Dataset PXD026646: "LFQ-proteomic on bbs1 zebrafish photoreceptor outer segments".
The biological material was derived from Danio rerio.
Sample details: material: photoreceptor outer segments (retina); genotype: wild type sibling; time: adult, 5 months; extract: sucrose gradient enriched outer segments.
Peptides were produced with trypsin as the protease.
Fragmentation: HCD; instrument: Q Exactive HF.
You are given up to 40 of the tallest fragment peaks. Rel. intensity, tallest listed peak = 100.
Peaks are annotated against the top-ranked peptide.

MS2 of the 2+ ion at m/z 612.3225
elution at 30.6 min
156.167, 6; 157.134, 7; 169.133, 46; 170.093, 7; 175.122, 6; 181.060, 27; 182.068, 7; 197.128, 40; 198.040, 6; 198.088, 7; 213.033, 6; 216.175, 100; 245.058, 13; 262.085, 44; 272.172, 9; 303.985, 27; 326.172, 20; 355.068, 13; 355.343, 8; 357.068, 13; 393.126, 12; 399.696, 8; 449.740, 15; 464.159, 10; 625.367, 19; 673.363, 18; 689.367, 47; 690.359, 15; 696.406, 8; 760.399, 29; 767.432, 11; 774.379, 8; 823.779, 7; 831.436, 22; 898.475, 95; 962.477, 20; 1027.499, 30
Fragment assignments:
| m/z | ion |
|---|---|
| 169.133 | a2 |
| 175.122 | y1 |
| 197.128 | b2 |
| 272.172 | y2 |
| 326.172 | b3 |
| 449.740 | y9^2 |
| 673.363 | y7 |
| 898.475 | y9 |
Putative peptide: PVEPQSGSGLPR (confidence 85%); else anything else (confidence 15%)
Elemental formula: C52H86N16O18; Bonds covered: 5 of 11; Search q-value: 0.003; From protein: Mitochondrial import receptor subunit TOM70 (tomm70a, Q6PBY6); Position in protein: 6-17; Precursor neutral mass: 1222.630 Da